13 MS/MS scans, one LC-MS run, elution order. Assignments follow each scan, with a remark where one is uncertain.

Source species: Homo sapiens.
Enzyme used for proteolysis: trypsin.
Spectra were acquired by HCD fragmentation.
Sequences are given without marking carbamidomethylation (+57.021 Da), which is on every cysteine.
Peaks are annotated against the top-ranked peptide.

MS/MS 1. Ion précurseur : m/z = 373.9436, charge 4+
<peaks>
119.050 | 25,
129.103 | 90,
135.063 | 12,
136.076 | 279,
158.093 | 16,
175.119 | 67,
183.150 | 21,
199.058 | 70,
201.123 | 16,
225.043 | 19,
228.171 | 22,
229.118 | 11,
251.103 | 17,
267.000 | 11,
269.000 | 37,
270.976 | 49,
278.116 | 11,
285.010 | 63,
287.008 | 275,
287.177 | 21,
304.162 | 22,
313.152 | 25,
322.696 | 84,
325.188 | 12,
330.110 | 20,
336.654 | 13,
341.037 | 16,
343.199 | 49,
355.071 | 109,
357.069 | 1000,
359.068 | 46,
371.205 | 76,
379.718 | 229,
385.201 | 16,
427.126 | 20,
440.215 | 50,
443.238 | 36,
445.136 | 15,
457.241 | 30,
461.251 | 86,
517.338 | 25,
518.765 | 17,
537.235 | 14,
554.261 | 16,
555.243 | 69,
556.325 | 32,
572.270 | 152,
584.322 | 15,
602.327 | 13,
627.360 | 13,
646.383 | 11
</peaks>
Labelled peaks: {"175.119": "y1 +R", "304.162": "y2 +E", "287.177": "y4++ +LR", "322.696": "y5++ +A", "379.718": "y6++ +N", "461.251": "y7++ +Y", "518.765": "y8++ +D", "228.171": "b2 +KV", "343.199": "b3 +D", "457.241": "b4 +N", "572.270": "b5 +D", "440.215": "b11+++", "158.093": "y1-NH3", "443.238": "y3-NH3", "556.325": "y4-NH3", "627.360": "y5-NH3", "371.205": "y6-NH3++", "325.188": "b3-H2O", "554.261": "b5-H2O", "555.243": "b5-NH3", "136.076": "immonium Y"}
Plausible peptides: {"KVDNDYNALRER": "99%"}
Residues the ladder does not order: K1-V2, L9-R10

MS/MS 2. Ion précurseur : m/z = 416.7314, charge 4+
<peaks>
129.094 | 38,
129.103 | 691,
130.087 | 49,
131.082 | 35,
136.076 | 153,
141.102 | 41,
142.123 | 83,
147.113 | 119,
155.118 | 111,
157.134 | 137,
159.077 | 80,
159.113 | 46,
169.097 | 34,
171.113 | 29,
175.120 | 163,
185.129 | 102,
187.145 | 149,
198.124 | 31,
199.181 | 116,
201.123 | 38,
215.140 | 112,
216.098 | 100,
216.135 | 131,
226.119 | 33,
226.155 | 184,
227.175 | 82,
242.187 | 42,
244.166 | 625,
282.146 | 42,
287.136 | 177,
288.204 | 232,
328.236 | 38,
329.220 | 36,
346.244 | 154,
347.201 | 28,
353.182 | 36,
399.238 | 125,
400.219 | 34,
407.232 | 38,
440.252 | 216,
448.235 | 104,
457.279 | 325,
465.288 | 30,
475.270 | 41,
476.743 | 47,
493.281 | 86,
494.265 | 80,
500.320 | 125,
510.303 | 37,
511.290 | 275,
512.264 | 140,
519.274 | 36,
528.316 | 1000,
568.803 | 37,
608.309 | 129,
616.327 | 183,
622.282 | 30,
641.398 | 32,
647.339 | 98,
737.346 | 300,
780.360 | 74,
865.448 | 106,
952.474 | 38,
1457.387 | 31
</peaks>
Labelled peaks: {"147.113": "y1 +K", "244.166": "y2 +P", "407.232": "y3 +Y", "494.265": "y4 +S", "608.309": "y5 +N", "737.346": "y6 +E", "865.448": "y7 +K", "952.474": "y8 +S", "476.743": "y8++", "512.264": "y9++ +A", "568.803": "y10++ +L", "242.187": "b2 +KI", "329.220": "b3 +S", "457.279": "b4 +Q", "528.316": "b5 +A", "641.398": "b6 +L", "129.103": "y1-H2O", "130.087": "y1-NH3", "226.155": "y2-H2O", "440.252": "b4-NH3", "510.303": "b5-H2O", "511.290": "b5-NH3", "500.320": "a5", "131.082": "int(AS-CO)", "157.134": "int(AL-CO)", "159.077": "int(AS)", "185.129": "int(AL)", "198.124": "int(SK-H2O)", "201.123": "int(IS)", "216.098": "int(SQ)", "216.135": "int(SK)", "287.136": "int(SQA)", "400.219": "int(ISQA)", "136.076": "immonium Y"}
Plausible peptides: {"KISQALASKENSYPK": "99%"}
Residues the ladder does not order: K1-I2

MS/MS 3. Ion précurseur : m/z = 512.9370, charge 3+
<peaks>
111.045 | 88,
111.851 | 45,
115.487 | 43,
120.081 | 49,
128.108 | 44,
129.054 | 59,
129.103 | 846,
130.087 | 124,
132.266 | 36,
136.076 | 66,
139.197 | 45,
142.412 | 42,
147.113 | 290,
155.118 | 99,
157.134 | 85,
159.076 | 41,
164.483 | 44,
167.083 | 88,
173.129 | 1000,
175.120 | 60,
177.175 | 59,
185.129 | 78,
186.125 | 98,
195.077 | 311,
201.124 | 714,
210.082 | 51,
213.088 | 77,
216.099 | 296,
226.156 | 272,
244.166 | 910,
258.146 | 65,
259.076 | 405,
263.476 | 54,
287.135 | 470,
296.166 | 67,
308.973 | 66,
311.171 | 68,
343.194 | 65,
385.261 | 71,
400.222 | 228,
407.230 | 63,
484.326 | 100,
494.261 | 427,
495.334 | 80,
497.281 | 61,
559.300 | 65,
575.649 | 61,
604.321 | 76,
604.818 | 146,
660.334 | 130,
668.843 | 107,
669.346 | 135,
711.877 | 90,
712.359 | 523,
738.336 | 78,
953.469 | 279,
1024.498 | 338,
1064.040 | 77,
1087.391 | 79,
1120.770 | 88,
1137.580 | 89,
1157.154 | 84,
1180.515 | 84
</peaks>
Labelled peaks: {"147.113": "y1 +K", "244.166": "y2 +P", "407.230": "y3 +Y", "494.261": "y4 +S", "738.336": "y6 +EN[Deamidated]", "953.469": "y8 +SK", "1024.498": "y9 +A", "1137.580": "y10 +L", "604.818": "y11++ +A", "668.843": "y12++ +Q", "712.359": "y13++ +S", "201.124": "b2 +IS", "400.222": "b4 +QA", "129.103": "y1-H2O", "130.087": "y1-NH3", "226.156": "y2-H2O", "660.334": "y12-NH3++", "311.171": "b3-H2O", "173.129": "a2", "157.134": "int(AL-CO)", "159.076": "int(AS)", "185.129": "int(AL)", "216.099": "int(SQ)", "258.146": "int(KE)", "287.135": "int(SQA)", "136.076": "immonium Y", "669.346": "y12++ isotope"}
Plausible peptides: {"ISQALASKEN[Deamidated]SYPK": "99%"}
Residues the ladder does not order: S7-K8, E9-N10

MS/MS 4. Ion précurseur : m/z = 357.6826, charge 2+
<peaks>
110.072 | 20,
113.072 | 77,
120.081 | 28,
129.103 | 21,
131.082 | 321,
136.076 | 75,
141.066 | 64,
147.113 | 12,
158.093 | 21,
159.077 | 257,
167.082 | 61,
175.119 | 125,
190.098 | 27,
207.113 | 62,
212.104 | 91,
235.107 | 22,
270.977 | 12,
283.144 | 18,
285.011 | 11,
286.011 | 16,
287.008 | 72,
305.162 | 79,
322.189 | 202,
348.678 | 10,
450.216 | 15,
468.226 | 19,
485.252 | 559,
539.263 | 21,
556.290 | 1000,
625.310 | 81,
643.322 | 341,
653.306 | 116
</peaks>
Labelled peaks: {"175.119": "y1 +R", "322.189": "y2 +F", "485.252": "y3 +Y", "556.290": "y4 +A", "643.322": "y5 +S", "159.077": "b2 +AS", "158.093": "y1-NH3", "305.162": "y2-NH3", "468.226": "y3-NH3", "539.263": "y4-NH3", "625.310": "y5-H2O", "141.066": "b2-H2O", "212.104": "b3-H2O", "131.082": "a2", "348.678": "parent-H2O++", "207.113": "int(AY-CO)", "235.107": "int(AY)", "120.081": "immonium F", "136.076": "immonium Y"}
Plausible peptides: {"ASAYFR": "99%"}
Residues the ladder does not order: none

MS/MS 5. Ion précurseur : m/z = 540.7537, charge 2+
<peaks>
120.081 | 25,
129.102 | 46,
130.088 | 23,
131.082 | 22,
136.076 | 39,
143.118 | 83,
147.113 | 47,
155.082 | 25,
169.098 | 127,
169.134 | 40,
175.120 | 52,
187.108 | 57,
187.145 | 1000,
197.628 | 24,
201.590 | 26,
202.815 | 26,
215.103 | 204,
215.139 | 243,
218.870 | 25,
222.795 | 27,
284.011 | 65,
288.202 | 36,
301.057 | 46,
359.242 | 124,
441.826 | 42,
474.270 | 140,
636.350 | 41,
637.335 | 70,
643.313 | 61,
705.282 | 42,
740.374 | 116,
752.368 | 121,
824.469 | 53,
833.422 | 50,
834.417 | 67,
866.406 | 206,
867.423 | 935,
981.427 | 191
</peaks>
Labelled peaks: {"175.120": "y1 +R", "288.202": "y2 +L", "359.242": "y3 +A", "474.270": "y4 +N[Deamidated]", "637.335": "y5 +Y", "752.368": "y6 +D", "866.406": "y7 +N", "981.427": "y8 +D", "215.103": "b2 +VD", "187.108": "a2", "136.076": "immonium Y"}
Plausible peptides: {"VDNDYN[Deamidated]ALR": "99%"}
Residues the ladder does not order: none

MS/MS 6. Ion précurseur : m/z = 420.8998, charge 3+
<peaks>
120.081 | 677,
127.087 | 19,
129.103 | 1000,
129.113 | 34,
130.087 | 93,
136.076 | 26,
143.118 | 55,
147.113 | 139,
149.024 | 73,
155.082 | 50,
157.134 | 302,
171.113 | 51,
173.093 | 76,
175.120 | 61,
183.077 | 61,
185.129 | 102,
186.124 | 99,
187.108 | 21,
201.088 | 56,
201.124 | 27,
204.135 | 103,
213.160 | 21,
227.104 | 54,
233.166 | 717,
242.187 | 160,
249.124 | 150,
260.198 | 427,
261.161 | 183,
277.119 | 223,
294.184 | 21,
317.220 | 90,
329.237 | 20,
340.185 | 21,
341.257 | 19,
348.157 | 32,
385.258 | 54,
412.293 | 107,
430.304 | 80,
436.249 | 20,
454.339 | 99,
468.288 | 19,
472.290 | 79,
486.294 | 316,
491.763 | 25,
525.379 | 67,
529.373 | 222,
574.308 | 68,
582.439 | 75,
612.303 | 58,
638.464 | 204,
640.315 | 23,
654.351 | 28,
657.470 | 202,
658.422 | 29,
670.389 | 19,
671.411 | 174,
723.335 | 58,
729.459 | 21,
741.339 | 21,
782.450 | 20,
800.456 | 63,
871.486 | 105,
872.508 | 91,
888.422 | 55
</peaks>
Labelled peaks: {"147.113": "y1 +K", "260.198": "y2 +L", "486.294": "y4 +PE", "671.411": "y6 +GK", "800.456": "y7 +Q[Deamidated]", "871.486": "y8 +A", "436.249": "y8++", "574.308": "y10++ +FE", "261.161": "b2 +LF", "129.103": "y1-H2O", "130.087": "y1-NH3", "242.187": "y2-H2O", "468.288": "y4-H2O", "782.450": "y7-H2O", "491.763": "y9-H2O++", "233.166": "a2", "340.185": "int(PEL)", "348.157": "int(FEA)", "120.081": "immonium F"}
Plausible peptides: {"LFEAQ[Deamidated]GKPELK": "99%"}
Residues the ladder does not order: G6-K7, P8-E9

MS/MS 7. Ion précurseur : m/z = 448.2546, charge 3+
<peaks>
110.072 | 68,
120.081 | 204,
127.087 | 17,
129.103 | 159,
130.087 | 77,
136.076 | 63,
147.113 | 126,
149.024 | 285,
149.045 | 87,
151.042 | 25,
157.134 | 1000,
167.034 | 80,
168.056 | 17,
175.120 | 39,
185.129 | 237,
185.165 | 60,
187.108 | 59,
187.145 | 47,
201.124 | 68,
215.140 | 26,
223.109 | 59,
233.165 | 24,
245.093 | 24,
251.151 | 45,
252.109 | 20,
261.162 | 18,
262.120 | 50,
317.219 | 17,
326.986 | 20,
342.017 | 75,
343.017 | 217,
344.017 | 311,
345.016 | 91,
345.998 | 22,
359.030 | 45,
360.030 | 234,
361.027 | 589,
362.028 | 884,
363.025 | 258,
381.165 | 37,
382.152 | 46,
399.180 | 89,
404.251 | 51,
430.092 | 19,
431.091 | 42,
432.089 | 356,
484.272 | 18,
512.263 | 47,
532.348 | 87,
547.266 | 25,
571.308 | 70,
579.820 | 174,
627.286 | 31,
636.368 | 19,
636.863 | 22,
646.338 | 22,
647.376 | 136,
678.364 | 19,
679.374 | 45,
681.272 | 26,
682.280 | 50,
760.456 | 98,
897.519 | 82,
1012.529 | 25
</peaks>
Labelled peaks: {"147.113": "y1 +K", "317.219": "y3 +GL", "404.251": "y4 +S", "532.348": "y5 +K", "647.376": "y6 +D", "760.456": "y7 +I", "897.519": "y8 +H", "579.820": "y10++ +FN", "636.368": "y11++ +L", "185.129": "b2 +AL", "129.103": "y1-H2O", "130.087": "y1-NH3", "571.308": "y10-NH3++", "157.134": "a2", "399.180": "int(FNH)", "512.263": "int(LFNH)", "110.072": "immonium H", "120.081": "immonium F"}
Plausible peptides: {"ALFNHIDKSGLK": "99%"}
Residues the ladder does not order: F3-N4, G10-L11

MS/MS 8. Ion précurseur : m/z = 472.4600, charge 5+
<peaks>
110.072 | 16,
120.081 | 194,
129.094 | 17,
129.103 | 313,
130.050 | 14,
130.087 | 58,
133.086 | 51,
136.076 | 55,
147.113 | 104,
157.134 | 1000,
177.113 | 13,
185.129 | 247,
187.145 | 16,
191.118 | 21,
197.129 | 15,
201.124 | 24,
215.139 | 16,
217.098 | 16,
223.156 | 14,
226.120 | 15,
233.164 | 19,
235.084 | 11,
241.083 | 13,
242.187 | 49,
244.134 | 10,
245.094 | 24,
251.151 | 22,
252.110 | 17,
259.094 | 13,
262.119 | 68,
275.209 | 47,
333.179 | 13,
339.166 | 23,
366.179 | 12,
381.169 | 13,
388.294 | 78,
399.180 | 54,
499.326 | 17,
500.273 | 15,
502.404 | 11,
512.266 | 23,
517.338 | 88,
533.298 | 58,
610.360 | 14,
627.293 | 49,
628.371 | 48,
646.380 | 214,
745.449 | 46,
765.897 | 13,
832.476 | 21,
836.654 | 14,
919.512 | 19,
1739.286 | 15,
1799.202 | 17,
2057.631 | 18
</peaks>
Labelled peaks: {"147.113": "y1 +K", "275.209": "y2 +K", "388.294": "y3 +L", "517.338": "y4 +E", "646.380": "y5 +E", "745.449": "y6 +V", "832.476": "y7 +S", "919.512": "y8 +S", "185.129": "b2 +AL", "129.103": "y1-H2O", "130.087": "y1-NH3", "499.326": "y4-H2O", "628.371": "y5-H2O", "157.134": "a2", "223.156": "int(HI-CO)", "241.083": "int(EE-H2O)", "242.187": "int(LK)", "251.151": "int(HI)", "252.110": "int(NH)", "259.094": "int(EE)", "262.119": "int(FN)", "366.179": "int(HID)", "399.180": "int(FNH)", "500.273": "int(EELK)", "512.266": "int(LFNH)", "110.072": "immonium H", "120.081": "immonium F"}
Plausible peptides: {"ALFNHIDKSGLKDSSVEELKK": "90%"}
Residues the ladder does not order: A1-L2, F3-D13

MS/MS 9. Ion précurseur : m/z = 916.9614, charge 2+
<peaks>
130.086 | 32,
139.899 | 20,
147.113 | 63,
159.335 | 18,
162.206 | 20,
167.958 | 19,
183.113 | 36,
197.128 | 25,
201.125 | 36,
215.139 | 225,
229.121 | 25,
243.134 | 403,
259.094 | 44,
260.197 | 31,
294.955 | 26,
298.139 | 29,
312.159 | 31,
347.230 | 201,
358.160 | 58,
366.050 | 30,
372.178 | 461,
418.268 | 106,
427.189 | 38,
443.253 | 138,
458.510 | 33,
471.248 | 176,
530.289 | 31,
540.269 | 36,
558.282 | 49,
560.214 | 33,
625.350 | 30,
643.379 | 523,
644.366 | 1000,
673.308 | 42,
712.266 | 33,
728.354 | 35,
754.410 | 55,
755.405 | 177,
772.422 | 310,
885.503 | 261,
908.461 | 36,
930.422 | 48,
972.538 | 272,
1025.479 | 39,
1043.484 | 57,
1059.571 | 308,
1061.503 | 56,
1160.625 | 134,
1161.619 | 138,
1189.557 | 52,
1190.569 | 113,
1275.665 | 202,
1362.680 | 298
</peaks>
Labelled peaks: {"147.113": "y1 +K", "260.197": "y2 +L", "347.230": "y3 +S", "418.268": "y4 +A", "644.366": "y6 +PQ[Deamidated]", "772.422": "y7 +Q", "885.503": "y8 +L", "443.253": "y8++", "972.538": "y9 +S", "1059.571": "y10 +S", "530.289": "y10++", "1160.625": "y11 +T", "1362.680": "y13 +SD", "243.134": "b2 +IE", "372.178": "b3 +E", "471.248": "b4 +V", "558.282": "b5 +S", "673.308": "b6 +D", "1061.503": "b10", "1189.557": "b11 +Q", "130.086": "y1-NH3", "754.410": "y7-H2O", "540.269": "b5-H2O", "1043.484": "b10-H2O", "215.139": "a2", "183.113": "int(SL-H2O)", "201.125": "int(SL)", "229.121": "int(EV)", "259.094": "int(EE)", "298.139": "int(PQ[Deamidated]A)", "358.160": "int(EEV)", "1161.619": "y11 isotope"}
Plausible peptides: {"IEEVSDTSSLQPQ[Deamidated]ASLK": "95%"}
Residues the ladder does not order: I1-E2, P12-Q13

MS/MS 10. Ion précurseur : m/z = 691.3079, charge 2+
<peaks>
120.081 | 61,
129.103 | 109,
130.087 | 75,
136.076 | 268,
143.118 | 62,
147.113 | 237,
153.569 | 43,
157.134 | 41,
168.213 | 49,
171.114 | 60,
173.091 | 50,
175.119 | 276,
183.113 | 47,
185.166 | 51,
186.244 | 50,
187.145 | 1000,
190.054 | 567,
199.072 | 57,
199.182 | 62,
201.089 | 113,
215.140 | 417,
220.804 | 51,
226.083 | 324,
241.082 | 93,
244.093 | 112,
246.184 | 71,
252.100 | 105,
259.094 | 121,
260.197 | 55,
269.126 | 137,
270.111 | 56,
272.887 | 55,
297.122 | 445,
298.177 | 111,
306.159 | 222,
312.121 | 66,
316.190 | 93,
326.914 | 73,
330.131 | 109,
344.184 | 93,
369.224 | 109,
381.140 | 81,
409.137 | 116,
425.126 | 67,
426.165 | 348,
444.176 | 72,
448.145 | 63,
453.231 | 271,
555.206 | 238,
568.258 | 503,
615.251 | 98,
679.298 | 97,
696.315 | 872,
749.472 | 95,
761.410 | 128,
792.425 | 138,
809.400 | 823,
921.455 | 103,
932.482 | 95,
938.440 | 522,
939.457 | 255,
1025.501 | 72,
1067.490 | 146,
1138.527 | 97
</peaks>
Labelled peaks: {"175.119": "y1 +R", "306.159": "y2 +M", "453.231": "y3 +F", "568.258": "y4 +D", "696.315": "y5 +Q", "809.400": "y6 +L", "938.440": "y7 +E", "1067.490": "y8 +E", "1138.527": "y9 +A", "244.093": "b2 +Q[Deamidated]N", "444.176": "b4 +AE", "679.298": "y5-NH3", "226.083": "b2-H2O", "297.122": "b3-H2O", "426.165": "b4-H2O", "555.206": "b5-H2O", "173.091": "int(AE-CO)", "201.089": "int(AE)", "241.082": "int(EE-H2O)", "259.094": "int(EE)", "312.121": "int(AEE-H2O)", "330.131": "int(AEE)", "120.081": "immonium F"}
Plausible peptides: {"Q[Deamidated]NAEELQDFMR": "90%", "QN[Deamidated]AEELQDFMR": "5%"}
Residues the ladder does not order: Q1-N2

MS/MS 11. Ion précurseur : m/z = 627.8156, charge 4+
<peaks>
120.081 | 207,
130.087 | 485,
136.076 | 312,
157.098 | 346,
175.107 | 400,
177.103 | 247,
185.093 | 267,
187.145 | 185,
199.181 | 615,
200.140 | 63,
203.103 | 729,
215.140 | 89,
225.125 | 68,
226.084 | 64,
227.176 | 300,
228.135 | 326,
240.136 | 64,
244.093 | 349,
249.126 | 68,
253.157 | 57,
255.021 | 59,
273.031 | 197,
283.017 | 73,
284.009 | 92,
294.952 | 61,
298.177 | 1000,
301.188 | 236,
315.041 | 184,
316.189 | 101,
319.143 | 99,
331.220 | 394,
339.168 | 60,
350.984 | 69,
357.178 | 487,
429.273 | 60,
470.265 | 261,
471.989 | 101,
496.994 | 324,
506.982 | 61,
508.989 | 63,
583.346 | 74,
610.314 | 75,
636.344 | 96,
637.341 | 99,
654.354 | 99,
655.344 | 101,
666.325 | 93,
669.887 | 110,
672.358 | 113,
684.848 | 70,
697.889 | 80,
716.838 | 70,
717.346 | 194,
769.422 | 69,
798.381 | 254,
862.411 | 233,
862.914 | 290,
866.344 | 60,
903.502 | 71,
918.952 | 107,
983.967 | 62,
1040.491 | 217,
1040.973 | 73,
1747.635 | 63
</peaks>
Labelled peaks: {"331.220": "y2 +RR", "666.325": "y11++", "716.838": "y12++ +T", "798.381": "y13++ +Y", "862.411": "y14++ +Q", "918.952": "y15++ +I", "1040.491": "y17++ +NE", "203.103": "b2 +TT", "316.189": "b3 +I", "429.273": "b4 +I", "672.358": "b6 +NE", "684.848": "y12-CH4SO++", "185.093": "b2-H2O", "298.177": "b3-H2O", "654.354": "b6-H2O", "175.107": "a2", "339.168": "int(INE-H2O)", "357.178": "int(INE)", "470.265": "int(IINE)", "136.076": "immonium Y", "862.914": "y14++ isotope"}
Plausible peptides: {"TTIINEIQYTM[Oxidation]VNHGMSIDRR": "45%", "TTIINEIQYTMVNHGM[Oxidation]SIDRR": "40%"}

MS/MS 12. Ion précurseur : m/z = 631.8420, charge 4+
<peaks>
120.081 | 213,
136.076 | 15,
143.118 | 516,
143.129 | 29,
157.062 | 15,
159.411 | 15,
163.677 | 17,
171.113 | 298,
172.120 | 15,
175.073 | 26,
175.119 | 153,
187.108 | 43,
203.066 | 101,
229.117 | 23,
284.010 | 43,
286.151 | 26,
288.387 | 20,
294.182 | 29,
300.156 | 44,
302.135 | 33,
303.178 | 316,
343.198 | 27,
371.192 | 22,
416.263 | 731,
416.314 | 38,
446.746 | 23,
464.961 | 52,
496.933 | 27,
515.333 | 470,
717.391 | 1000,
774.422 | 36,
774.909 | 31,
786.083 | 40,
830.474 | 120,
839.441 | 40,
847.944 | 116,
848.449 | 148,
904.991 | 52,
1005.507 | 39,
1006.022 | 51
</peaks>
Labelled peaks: {"175.119": "y1 +R", "303.178": "y2 +Q", "416.263": "y3 +L", "515.333": "y4 +V", "717.391": "y6 +SD", "830.474": "y7 +I", "171.113": "b2 +AV", "300.156": "b3 +E", "371.192": "b4 +A", "847.944": "b15++", "1005.507": "b18++ +ISD", "286.151": "y2-NH3", "143.118": "a2", "343.198": "a4", "175.073": "int(SD-CO)", "203.066": "int(SD)", "229.117": "int(VE)", "302.135": "int(EAT)", "120.081": "immonium F", "136.076": "immonium Y", "848.449": "b15++ isotope"}
Plausible peptides: {"AVEATGEKVLRYETFISDVLQR": "90%"}
Residues the ladder does not order: A1-V2, T5-F15, S17-D18

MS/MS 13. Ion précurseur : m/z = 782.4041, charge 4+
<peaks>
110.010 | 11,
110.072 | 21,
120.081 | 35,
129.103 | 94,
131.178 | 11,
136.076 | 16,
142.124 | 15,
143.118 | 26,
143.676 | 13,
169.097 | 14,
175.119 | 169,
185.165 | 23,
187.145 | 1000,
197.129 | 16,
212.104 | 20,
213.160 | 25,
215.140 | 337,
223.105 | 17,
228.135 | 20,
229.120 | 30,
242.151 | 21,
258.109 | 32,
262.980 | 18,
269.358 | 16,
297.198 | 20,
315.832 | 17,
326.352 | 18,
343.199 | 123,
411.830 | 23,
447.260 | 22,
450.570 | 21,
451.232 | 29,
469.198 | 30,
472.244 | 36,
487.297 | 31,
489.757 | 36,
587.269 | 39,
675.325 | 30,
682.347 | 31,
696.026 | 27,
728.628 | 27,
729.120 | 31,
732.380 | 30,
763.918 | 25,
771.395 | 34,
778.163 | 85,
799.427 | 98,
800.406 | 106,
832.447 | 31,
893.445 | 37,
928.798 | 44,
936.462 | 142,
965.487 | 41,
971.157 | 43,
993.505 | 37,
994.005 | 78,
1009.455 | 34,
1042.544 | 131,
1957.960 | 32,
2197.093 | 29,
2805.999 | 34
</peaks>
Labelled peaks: {"175.119": "y1 +R", "451.232": "y3 +FE", "489.757": "y7++", "675.325": "y10++ +QNE", "800.406": "y12++ +HI", "936.462": "y15++ +SNA", "971.157": "y24+++", "728.628": "y24++++", "215.140": "b2 +TL", "343.199": "b3 +Q", "472.244": "b4 +E", "587.269": "b5 +D", "799.427": "b7 +LV", "1042.544": "b9 +KD", "763.918": "b14++", "832.447": "b15++ +H", "197.129": "b2-H2O", "682.347": "b6-H2O", "187.145": "a2", "185.165": "int(LV-CO)", "213.160": "int(LV)", "229.120": "int(DL)", "242.151": "int(LQ)", "258.109": "int(QE)", "110.072": "immonium H", "120.081": "immonium F"}
Plausible peptides: {"TLQEDLVKDVLSNAHIQNELEREFER at M+1": "90%"}
Residues the ladder does not order: T1-L2, L6-V7, K8-D9, V10-L11, S12-A14, Q17-E19, L20-E23, F24-E25